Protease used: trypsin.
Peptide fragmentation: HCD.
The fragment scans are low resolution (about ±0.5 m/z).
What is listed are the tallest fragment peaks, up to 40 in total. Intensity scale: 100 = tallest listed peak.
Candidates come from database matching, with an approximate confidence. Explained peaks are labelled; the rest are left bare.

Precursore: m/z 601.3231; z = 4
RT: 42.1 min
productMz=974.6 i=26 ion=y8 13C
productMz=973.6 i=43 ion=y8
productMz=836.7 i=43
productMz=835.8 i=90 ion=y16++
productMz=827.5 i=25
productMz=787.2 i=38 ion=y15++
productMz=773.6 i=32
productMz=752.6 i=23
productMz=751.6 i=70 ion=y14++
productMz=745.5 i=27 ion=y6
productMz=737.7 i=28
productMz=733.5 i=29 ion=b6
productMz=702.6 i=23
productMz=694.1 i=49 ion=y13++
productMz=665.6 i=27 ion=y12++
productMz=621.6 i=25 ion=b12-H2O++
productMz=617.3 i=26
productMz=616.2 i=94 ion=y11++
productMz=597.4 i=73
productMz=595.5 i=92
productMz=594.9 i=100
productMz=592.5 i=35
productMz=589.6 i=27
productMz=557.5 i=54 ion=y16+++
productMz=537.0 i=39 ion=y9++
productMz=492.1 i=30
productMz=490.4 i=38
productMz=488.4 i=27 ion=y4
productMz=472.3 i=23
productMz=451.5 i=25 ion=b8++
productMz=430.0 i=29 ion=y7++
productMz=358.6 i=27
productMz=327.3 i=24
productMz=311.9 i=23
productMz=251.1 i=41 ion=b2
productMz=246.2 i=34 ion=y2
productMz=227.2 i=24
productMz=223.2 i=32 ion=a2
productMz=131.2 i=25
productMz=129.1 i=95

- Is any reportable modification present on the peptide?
  No, nothing to report.

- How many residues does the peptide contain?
  Residues: 22.

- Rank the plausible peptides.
  HLKPEQPADGVSAVDLEKLEAR, probability 0.99

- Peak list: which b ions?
  b2, b6 and b8.

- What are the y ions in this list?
  y2, y4, y6, y7, y8, y9, y11, y12, y13, y14, y15 and y16.